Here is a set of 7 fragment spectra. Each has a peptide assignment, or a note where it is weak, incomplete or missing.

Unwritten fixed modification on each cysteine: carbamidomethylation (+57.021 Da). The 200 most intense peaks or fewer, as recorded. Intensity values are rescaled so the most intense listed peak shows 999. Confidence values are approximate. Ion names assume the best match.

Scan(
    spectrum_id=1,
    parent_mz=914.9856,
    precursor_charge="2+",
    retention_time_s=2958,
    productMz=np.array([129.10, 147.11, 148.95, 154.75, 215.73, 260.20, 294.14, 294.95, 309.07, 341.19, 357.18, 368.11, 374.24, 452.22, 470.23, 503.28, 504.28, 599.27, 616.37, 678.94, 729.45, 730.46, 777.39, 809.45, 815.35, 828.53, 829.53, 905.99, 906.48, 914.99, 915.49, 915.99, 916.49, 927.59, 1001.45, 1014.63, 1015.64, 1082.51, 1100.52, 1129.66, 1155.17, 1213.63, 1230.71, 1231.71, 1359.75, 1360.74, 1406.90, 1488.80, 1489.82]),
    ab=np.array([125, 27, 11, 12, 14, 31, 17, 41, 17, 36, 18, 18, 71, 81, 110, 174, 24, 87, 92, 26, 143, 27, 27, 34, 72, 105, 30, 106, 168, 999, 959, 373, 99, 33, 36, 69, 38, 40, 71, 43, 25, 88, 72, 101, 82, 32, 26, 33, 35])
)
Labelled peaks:
914.99  parent++
915.49  parent++ isotope
915.99  parent++ 2nd isotope
503.28  y4
906.48  parent-NH3++
729.45  y6
129.10  y1-H2O
470.23  b4
905.99  parent-H2O++
828.53  y7
1231.71  y11 isotope
916.49  parent++ 3rd isotope
616.37  y5
599.27  b5
1359.75  y12
452.22  b4-H2O
1230.71  y11
815.35  b7
374.24  y3
1100.52  b10
1014.63  y9
1129.66  y10
1082.51  b10-H2O
1015.64  y9 isotope
341.19  b3
1001.45  b9
1489.82  y13 isotope
1488.80  y13
927.59  y8
260.20  y2
829.53  y7 isotope
730.46  y6 isotope
147.11  y1
504.28  y4 isotope
357.18  internal-IEN
What it could be: {"(pyro)-QTKEETDSVVLIENLK": 0.99}
Mods: cyclisation to pyroglutamate on the N-terminus
Matched intensity: 92%
Cleavages seen: 13 of 15
Protein's organism: Homo sapiens
Neutral mass: 1827.957 Da

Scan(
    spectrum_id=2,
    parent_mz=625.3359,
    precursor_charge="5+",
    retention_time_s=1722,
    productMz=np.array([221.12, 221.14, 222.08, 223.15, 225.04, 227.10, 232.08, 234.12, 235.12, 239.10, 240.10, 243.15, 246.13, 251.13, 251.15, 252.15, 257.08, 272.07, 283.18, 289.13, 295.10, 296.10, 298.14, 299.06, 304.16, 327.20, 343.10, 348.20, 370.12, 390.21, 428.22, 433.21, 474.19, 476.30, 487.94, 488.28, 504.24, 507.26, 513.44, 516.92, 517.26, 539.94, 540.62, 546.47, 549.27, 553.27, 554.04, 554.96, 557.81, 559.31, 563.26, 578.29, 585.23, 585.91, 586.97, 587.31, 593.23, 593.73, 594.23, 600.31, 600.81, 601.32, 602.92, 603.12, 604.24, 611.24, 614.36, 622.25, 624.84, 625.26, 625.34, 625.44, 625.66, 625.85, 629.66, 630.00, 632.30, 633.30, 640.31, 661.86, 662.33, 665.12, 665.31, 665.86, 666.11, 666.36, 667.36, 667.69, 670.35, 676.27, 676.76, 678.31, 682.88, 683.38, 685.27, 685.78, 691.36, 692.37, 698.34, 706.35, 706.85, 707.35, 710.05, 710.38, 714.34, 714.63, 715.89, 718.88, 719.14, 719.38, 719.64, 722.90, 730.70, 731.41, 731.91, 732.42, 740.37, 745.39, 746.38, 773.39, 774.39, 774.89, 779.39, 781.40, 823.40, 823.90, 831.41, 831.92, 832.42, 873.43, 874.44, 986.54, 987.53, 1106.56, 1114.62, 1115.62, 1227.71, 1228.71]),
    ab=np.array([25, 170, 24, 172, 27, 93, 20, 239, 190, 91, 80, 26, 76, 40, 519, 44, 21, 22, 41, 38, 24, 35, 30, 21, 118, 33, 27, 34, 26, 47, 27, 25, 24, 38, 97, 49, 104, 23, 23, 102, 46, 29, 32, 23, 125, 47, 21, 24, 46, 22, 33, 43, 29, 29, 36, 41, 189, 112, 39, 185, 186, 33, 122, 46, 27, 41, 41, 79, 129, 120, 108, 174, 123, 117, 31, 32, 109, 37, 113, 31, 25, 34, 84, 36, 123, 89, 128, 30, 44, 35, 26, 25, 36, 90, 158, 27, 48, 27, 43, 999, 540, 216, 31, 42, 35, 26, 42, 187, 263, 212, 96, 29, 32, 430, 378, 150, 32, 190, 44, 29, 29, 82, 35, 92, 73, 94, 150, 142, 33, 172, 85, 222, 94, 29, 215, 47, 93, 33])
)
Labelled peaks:
251.15  b2
731.41  y12++
731.91  y12++ isotope
986.54  y8
1114.62  y9
745.39  y6
223.15  a2
873.43  y7
831.41  b15++
304.16  y2
640.31  internal-PDGRVD
632.30  y5
504.24  y4
487.94  y12+++
1227.71  y10
874.44  y7 isotope
488.28  y12+++ isotope
1115.62  y9 isotope
557.81  y9++
252.15  b2 isotope
670.35  b18+++
587.31  b16+++ isotope
614.36  y10++
476.30  internal-PHIK
633.30  y5 isotope
586.97  b16+++
682.88  y11++
348.20  b3
1228.71  y10 isotope
722.90  y12-NH3++
428.22  y7-H2O++
433.21  y3
What it could be: {"IHPDGRVDGVREKSDPHIKLQLQAEER": 0.99}
Mods: none
Matched intensity: 30%
Cleavages seen: 13 of 26
Protein's organism: Homo sapiens
Neutral mass: 3121.643 Da

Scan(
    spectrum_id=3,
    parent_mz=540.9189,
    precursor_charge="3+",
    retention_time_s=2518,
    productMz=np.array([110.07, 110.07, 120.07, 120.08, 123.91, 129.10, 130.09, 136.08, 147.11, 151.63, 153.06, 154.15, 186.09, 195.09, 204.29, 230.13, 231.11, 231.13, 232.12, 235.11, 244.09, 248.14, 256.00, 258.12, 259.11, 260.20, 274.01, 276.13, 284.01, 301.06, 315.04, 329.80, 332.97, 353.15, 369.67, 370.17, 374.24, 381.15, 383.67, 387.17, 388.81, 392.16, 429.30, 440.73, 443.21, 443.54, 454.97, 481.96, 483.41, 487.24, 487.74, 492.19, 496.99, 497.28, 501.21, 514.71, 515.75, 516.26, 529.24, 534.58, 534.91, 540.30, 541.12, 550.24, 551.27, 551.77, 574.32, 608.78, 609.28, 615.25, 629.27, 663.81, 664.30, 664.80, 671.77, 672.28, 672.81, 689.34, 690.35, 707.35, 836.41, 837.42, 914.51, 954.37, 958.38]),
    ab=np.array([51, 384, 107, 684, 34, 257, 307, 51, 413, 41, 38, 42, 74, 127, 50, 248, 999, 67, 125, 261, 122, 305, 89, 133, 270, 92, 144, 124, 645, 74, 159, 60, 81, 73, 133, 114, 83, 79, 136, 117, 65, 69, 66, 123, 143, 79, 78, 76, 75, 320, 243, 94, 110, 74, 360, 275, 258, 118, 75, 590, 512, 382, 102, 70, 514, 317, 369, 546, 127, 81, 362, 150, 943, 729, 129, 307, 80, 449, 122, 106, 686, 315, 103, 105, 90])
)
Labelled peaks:
664.30  y12-NH3++
664.80  y12-NH3++ isotope
836.41  y7
120.08  immonium F
534.58  parent-H2O+++
608.78  y11++
551.27  y10++
534.91  parent-H2O+++ isotope
689.34  y6
147.11  y1
110.07  immonium H
574.32  y5
629.27  b6-H2O
501.21  b4-H2O
487.24  y8++
551.77  y10++ isotope
837.42  y7 isotope
130.09  y1-NH3
248.14  a2
514.71  b9-H2O++
259.11  b2-NH3
515.75  y9++
129.10  y1-H2O
487.74  y8++ isotope
663.81  y12-H2O++
383.67  b7-H2O++
258.12  b2-H2O
671.77  b12-H2O++
609.28  y11++ isotope
195.09  internal-GH
276.13  b2
244.09  internal-QD
690.35  y6 isotope
516.26  y9++ isotope
387.17  b3-NH3
260.20  y2
374.24  y3
615.25  b11-NH3++
672.81  y12++
381.15  internal-DAGH
550.24  b10-H2O++
What it could be: {"QFQDAGHFDAENIK with an M+1 precursor": 0.90}
Mods: none
Matched intensity: 67%
Cleavages seen: 11 of 13
Protein's organism: Homo sapiens
Neutral mass: 1619.735 Da (M+1 peak)

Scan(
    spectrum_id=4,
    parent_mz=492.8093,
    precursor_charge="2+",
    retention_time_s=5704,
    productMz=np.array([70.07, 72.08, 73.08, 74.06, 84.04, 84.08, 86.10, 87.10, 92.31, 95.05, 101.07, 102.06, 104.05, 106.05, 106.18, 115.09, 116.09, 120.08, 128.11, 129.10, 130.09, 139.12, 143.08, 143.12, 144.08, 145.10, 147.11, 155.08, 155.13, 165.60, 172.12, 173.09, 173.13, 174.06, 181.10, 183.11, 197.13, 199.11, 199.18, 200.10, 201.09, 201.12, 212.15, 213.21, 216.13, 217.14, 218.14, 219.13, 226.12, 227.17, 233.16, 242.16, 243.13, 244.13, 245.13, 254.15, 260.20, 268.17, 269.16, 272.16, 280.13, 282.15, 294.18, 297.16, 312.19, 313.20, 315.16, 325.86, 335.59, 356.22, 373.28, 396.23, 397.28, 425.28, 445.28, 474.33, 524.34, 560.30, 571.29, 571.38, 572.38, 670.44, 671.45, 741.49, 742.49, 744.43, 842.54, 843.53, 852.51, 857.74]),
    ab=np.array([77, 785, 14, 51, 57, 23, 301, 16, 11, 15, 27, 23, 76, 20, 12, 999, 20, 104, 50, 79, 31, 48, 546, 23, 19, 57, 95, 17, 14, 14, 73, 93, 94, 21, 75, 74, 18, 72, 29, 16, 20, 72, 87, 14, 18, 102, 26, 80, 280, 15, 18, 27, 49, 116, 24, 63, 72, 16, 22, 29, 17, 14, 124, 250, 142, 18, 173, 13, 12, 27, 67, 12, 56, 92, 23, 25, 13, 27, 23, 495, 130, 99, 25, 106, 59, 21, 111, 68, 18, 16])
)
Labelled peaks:
115.09  a1
72.08  immonium V
143.08  b1
571.38  y5
86.10  immonium L/I
226.12  b2-H2O
297.16  b3-H2O
315.16  b3
312.19  internal-PTL
572.38  y5 isotope
294.18  internal-PTL-H2O
244.13  b2
842.54  y8
741.49  y7
670.44  y6
147.11  y1
173.09  internal-TA
425.28  internal-PTLL
129.10  y1-H2O
70.07  immonium P
181.10  internal-PT-H2O
199.11  internal-PT
260.20  y2
843.53  y8 isotope
373.28  y3
254.15  internal-TAV-H2O
742.49  y7 isotope
145.10  internal-TA-CO
74.06  immonium T
130.09  y1-NH3
272.16  internal-TAV
199.18  internal-LL-CO
474.33  y4
245.13  b2 isotope
84.08  immonium K-NH3
116.09  a1 isotope
144.08  b1 isotope
197.13  internal-VP
313.20  internal-PTL isotope
216.13  a2
155.08  internal-TA-H2O
268.17  internal-AVP
87.10  immonium L/I isotope
227.17  internal-LL
73.08  immonium V isotope
396.23  b4-H2O
What it could be: {"(carb)-VTAVPTLLK": 0.99}
Mods: carbamylation on the N-terminus
Matched intensity: 79%
Cleavages seen: 8 of 8
Protein's organism: Homo sapiens
Neutral mass: 983.604 Da

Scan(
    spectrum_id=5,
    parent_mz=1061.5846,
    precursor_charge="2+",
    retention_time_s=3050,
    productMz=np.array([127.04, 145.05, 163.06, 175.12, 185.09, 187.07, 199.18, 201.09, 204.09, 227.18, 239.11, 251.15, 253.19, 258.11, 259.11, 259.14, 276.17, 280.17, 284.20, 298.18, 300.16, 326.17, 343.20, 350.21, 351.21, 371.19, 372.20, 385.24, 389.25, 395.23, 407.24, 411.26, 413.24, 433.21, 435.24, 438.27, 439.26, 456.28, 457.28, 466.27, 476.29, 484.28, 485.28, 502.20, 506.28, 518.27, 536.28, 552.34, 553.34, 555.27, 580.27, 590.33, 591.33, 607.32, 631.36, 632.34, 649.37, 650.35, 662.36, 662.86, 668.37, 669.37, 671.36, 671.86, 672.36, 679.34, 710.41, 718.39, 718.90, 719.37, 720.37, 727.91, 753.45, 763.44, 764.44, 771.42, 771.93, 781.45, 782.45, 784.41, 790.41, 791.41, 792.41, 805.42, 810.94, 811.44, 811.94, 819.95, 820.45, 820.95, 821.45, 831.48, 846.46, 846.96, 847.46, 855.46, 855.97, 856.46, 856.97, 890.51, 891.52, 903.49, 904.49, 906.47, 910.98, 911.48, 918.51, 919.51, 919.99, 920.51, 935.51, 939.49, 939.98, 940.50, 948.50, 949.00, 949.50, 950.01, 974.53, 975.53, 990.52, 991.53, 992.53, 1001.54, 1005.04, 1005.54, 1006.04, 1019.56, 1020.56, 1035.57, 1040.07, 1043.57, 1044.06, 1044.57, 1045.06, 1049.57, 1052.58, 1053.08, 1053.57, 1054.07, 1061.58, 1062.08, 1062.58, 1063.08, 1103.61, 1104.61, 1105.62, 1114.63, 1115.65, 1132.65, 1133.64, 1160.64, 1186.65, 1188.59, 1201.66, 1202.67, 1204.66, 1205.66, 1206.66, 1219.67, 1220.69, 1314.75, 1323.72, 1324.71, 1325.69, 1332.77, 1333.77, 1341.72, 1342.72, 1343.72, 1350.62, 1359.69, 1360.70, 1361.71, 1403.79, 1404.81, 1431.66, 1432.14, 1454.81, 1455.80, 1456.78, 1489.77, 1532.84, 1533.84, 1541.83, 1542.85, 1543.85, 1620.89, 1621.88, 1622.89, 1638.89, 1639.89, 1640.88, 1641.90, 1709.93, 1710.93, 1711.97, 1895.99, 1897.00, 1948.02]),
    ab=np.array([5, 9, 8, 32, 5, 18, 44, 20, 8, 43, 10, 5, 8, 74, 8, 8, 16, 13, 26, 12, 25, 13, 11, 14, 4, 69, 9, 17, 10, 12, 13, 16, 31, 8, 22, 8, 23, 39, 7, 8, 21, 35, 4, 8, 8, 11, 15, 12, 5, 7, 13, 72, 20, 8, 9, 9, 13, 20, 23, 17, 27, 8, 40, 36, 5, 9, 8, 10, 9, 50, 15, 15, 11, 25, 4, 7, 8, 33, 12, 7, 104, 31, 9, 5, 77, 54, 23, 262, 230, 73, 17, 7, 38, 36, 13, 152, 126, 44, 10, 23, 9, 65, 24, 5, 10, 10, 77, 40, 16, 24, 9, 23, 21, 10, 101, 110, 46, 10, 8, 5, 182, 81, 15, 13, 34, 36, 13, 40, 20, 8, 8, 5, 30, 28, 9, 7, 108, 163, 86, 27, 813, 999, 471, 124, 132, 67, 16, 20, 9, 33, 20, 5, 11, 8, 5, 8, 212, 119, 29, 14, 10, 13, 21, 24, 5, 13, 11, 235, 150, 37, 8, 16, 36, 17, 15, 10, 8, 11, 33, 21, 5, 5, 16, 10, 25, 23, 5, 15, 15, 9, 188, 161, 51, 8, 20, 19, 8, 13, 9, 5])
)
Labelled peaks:
1062.08  parent++ isotope
1061.58  parent++
1062.58  parent++ 2nd isotope
819.95  y15++
1341.72  y12
820.45  y15++ isotope
1204.66  y11
1638.89  y15
990.52  y9
1053.08  parent-NH3++
1639.89  y15 isotope
855.46  y16++
1342.72  y12 isotope
1103.61  y10
855.97  y16++ isotope
1063.08  parent++ 3rd isotope
1205.66  y11 isotope
949.00  y18++ isotope
1052.58  parent-H2O++
790.41  y7
948.50  y18++
1053.57  parent-NH3++ isotope
991.53  y9 isotope
918.51  b9
810.94  y15-H2O++
258.11  internal-GEA
820.95  y15++ 2nd isotope
590.33  y5
371.19  internal-LGEA
1104.61  y10 isotope
903.49  y8
811.44  y15-H2O++ isotope
1640.88  y15 2nd isotope
719.37  y6
949.50  y18++ 2nd isotope
856.46  y16++ 2nd isotope
199.18  a2
227.18  b2
1019.56  b10
919.51  b9 isotope
671.36  y12++
456.28  a5
846.46  y16-H2O++
1343.72  y12 2nd isotope
671.86  y12++ isotope
846.96  y16-H2O++ isotope
1005.54  y19++ isotope
484.28  b5
1005.04  y19++
781.45  b8
1132.65  b11
1454.81  y13
175.12  y1
413.24  b4
791.41  y7 isotope
1206.66  y11 2nd isotope
668.37  b7
1054.07  parent-NH3++ 2nd isotope
284.20  b3
1541.83  y14
763.44  b8-H2O
300.16  internal-LGE
904.49  y8 isotope
920.51  b9 2nd isotope
1542.85  y14 isotope
662.36  y12-H2O++
890.51  a9
811.94  y15-H2O++ 2nd isotope
939.49  y18-H2O++
435.24  internal-PSLH
939.98  y18-H2O++ isotope
1323.72  y12-H2O
476.29  y4
1020.56  b10 isotope
1114.63  b11-H2O
1133.64  b11 isotope
591.33  y5 isotope
1709.93  y16
201.09  internal-EA
650.35  b7-H2O
1710.93  y16 isotope
187.07  internal-GE
662.86  y12-H2O++ isotope
385.24  a4
821.45  y15++ 3rd isotope
276.17  y2
1532.84  b15
919.99  y17++
1105.62  y10 2nd isotope
992.53  y9 2nd isotope
727.91  y13++
720.37  y6 isotope
536.28  internal-PSLHT
1403.79  b14
1219.67  b12
1895.99  y18
280.17  internal-PSL-H2O
847.46  y16-H2O++ 2nd isotope
1314.75  b13-H2O
1001.54  b10-H2O
1006.04  y19++ 2nd isotope
649.37  internal-PSLHTL
298.18  internal-PSL
395.23  b4-H2O
782.45  b8 isotope
753.45  a8
1186.65  y11-H2O
1533.84  b15 isotope
389.25  y3
910.98  y17-H2O++
239.11  internal-HT
950.01  y18++ 3rd isotope
856.97  y16++ 3rd isotope
911.48  y17-H2O++ isotope
1115.65  b11-H2O isotope
1897.00  y18 isotope
891.52  a9 isotope
792.41  y7 2nd isotope
372.20  internal-LGEA isotope
466.27  b5-H2O
259.14  y2-NH3
259.11  internal-GEA isotope
669.37  b7 isotope
771.93  y14++ isotope
974.53  b19++
771.42  y14++
457.28  a5 isotope
672.36  y12++ 2nd isotope
251.15  internal-LH
1543.85  y14 2nd isotope
1201.66  b12-H2O
185.09  internal-PS
764.44  b8-H2O isotope
485.28  b5 isotope
What it could be: {"LLGEAPSLHTLSLAENSLTR": 0.99}
Mods: none
Matched intensity: 92%
Cleavages seen: 19 of 19
Protein's organism: Homo sapiens
Neutral mass: 2121.155 Da

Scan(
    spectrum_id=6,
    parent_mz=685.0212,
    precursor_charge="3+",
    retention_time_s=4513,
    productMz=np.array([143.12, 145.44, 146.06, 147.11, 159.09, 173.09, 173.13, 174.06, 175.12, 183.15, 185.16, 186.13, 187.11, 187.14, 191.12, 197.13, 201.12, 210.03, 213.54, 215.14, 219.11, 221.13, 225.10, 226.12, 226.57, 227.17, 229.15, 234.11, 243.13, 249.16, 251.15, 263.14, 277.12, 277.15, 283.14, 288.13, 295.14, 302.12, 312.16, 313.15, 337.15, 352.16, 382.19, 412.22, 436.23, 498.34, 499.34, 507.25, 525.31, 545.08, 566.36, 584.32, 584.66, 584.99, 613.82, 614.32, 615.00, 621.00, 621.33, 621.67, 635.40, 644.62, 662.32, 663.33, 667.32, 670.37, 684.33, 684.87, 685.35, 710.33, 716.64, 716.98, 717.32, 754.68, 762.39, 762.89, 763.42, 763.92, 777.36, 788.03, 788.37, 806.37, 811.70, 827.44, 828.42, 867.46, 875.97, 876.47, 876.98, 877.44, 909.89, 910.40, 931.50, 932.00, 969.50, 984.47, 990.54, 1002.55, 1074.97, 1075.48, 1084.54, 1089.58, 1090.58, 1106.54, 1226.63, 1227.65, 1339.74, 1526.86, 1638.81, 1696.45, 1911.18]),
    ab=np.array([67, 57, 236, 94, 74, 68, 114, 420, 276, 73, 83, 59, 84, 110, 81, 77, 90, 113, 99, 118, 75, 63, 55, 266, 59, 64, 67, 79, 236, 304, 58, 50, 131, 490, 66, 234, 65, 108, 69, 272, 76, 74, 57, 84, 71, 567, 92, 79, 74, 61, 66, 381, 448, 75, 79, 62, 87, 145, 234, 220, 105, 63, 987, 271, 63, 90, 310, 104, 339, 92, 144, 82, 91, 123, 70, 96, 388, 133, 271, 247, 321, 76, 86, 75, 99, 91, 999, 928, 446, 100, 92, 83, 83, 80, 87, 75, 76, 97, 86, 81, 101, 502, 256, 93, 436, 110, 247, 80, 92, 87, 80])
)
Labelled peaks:
875.97  y15++
876.47  y15++ isotope
498.34  y4
1089.58  y9
584.66  y15+++ isotope
876.98  y15++ 2nd isotope
1226.63  y10
763.42  y13++
584.32  y15+++
175.12  y1
313.15  internal-PQS
1090.58  y9 isotope
1339.74  y11
763.92  y13++ isotope
1227.65  y10 isotope
635.40  y5
1002.55  y8
499.34  y4 isotope
867.46  y15-NH3++
670.37  y11++
412.22  internal-PQSV
931.50  y16-NH3++
932.00  y16-NH3++ isotope
613.82  y10++
584.99  y15+++ 2nd isotope
827.44  y14++
525.31  internal-PQSVL
614.32  y10++ isotope
382.19  internal-FHP
What it could be: {"(carb)-MQPQSVLHSGYFHPLLR": 0.99}
Mods: carbamylation on the N-terminus
Matched intensity: 41%
Cleavages seen: 10 of 16
Protein's organism: Homo sapiens
Neutral mass: 2052.042 Da

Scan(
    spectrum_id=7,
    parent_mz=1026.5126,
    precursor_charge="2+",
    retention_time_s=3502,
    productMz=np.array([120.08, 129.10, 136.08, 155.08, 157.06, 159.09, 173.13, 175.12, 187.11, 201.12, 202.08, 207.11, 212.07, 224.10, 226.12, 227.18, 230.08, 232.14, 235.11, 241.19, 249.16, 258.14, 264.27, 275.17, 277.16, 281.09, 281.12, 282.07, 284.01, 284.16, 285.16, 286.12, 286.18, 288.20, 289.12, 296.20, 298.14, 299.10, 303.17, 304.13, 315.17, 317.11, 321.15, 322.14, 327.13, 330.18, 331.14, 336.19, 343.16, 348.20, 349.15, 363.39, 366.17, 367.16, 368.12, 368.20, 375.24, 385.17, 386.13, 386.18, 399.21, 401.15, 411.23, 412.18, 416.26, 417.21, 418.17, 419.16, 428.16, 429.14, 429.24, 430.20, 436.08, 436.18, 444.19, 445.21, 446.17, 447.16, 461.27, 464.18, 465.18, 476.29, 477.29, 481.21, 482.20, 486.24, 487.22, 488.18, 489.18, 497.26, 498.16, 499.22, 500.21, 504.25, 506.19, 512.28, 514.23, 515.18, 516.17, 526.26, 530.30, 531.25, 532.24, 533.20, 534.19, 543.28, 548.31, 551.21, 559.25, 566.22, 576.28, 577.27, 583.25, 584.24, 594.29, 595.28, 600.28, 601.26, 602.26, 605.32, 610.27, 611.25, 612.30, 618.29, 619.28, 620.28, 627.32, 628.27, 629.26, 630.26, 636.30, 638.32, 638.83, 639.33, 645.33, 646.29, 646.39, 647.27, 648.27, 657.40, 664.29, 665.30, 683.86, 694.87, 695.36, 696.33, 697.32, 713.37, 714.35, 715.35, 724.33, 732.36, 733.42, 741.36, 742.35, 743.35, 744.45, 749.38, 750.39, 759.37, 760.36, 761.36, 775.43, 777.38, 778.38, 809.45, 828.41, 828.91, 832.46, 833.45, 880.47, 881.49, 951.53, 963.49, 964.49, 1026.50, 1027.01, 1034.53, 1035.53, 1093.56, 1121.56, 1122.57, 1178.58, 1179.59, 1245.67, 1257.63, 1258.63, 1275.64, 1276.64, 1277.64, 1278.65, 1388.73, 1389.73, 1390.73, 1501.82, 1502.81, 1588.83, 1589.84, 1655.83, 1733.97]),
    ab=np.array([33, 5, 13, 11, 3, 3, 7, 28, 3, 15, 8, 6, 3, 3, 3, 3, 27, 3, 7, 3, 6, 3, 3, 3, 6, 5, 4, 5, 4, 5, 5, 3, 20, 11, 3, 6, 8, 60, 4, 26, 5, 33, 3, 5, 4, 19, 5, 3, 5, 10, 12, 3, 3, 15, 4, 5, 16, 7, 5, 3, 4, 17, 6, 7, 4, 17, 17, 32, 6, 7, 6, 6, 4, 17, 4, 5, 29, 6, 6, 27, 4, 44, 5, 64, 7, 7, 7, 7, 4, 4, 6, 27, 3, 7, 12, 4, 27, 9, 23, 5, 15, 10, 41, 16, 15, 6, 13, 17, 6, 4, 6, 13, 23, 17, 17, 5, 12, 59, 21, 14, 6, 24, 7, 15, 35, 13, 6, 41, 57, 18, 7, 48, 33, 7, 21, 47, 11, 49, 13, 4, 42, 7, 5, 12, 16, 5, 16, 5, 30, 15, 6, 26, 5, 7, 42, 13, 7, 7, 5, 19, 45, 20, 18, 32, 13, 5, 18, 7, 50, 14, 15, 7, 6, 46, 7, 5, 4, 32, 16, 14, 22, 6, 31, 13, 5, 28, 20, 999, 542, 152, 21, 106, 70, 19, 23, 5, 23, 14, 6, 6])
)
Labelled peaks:
1275.64  y13
1276.64  y13 isotope
1277.64  y13 2nd isotope
1388.73  y14
1389.73  y14 isotope
299.10  b3-H2O
832.46  y8
647.27  b6-NH3
638.32  y13++
646.29  b6-H2O
963.49  y9
760.36  b7-NH3
476.29  y4
664.29  b6
317.11  b3
638.83  y13++ isotope
120.08  immonium F
777.38  b7
1034.53  y10
1178.58  y12
446.17  b4-H2O
175.12  y1
1257.63  y13-H2O
464.18  b4
230.08  b2
304.13  internal-SFS-H2O
1588.83  y16
1501.82  y15
1121.56  y11
1278.65  y13 3rd isotope
761.36  b7-NH3 isotope
1258.63  y13-H2O isotope
759.37  b7-H2O
1390.73  y14 2nd isotope
330.18  internal-FSL-H2O
775.43  y7
551.21  b5
436.18  a4
533.20  b5-H2O
375.24  y3
1035.53  y10 isotope
534.19  b5-NH3
201.12  internal-SL
605.32  y5
833.45  y8 isotope
1589.84  y16 isotope
778.38  b7 isotope
1179.59  y12 isotope
648.27  b6-NH3 isotope
694.87  y14++
288.20  y2
155.08  internal-PG
348.20  internal-FSL
202.08  a2
964.49  y9 isotope
665.30  b6 isotope
173.13  internal-SL-CO
639.33  y13++ 2nd isotope
235.11  internal-SF
636.30  a6
207.11  internal-SF-CO
1122.57  y11 isotope
1502.81  y15 isotope
477.29  y4 isotope
322.14  internal-SFS
1026.50  parent++
1027.01  parent++ isotope
444.19  internal-PGSAM
465.18  b4 isotope
227.18  internal-LL
289.12  a3
212.07  b2-H2O
What it could be: {"NN(deam)SFSLLPGSAMGGLETSLR": 0.75, "N(deam)NSFSLLPGSAMGGLETSLR": 0.25}
The peaks do not settle the modification site.
Protein's organism: Homo sapiens
Neutral mass: 2051.011 Da

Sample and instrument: Origin (species): Homo sapiens. Proteolysis was carried out with trypsin. Fragmentation method: HCD.